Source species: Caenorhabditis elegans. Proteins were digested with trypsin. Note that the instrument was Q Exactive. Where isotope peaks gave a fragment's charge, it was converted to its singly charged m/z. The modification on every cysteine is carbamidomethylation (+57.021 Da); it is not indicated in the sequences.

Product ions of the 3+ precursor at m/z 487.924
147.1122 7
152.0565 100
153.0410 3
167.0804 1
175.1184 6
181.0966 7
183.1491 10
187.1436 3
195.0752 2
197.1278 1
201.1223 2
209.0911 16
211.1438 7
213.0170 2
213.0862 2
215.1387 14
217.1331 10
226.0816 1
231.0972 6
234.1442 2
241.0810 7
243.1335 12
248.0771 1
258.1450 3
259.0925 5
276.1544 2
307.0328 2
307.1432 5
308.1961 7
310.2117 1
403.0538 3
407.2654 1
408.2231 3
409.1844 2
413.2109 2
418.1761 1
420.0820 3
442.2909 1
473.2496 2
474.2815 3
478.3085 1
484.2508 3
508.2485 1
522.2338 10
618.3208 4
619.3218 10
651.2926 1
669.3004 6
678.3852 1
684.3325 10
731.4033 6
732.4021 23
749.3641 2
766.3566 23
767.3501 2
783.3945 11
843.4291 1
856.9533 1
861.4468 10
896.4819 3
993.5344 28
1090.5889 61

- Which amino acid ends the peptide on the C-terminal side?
  Lysine, K.

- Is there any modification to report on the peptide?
  No, nothing to report.

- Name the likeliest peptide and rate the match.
  EEIPPLVAEAHEK
Posterior probability: 99%

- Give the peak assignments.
  y10: 1090.5889
y9: 993.5344
y7: 783.3945
y6: 684.3325
internal IPP: 308.1961
y1: 147.1122
b2-H2O: 241.0810
a2: 231.0972
b2: 259.0925
y8: 896.4819
y2-H2O: 258.1450
y4: 484.2508
internal AEAH: 409.1844
y3: 413.2109
y2: 276.1544
internal PPLV: 407.2654
internal PLV: 310.2117